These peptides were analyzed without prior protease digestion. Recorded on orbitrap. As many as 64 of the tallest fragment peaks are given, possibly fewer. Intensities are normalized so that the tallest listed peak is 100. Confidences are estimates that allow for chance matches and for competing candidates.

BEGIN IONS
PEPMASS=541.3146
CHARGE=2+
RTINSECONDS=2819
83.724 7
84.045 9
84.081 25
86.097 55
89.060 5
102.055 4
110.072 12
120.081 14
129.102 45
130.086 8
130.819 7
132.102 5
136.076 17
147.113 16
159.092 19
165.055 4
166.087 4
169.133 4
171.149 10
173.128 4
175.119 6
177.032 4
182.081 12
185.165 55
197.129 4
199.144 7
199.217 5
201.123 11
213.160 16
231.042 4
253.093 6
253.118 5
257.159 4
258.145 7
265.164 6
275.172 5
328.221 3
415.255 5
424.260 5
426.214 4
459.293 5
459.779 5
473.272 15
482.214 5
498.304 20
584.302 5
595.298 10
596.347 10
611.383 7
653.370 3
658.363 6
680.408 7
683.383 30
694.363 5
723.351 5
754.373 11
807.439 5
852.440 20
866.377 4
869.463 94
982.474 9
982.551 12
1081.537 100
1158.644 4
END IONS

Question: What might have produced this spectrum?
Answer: VIWSHAIQK
Assignment confidence: highly likely
Lower-ranked matches: nothing close

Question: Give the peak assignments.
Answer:
869.463: y7
86.097: imm. L/I
185.165: a2
129.102: y1-H2O
683.383: y6
84.081: imm. K-NH3
852.440: y7-NH3
159.092: imm. W
213.160: b2
147.113: y1
982.551: y8
110.072: imm. H
596.347: y5
84.045: imm. Q-NH3
130.086: y1-NH3
258.145: y2-NH3
482.214: int(WSHA)
275.172: y2
459.293: y4
694.363: b6
257.159: y2-H2O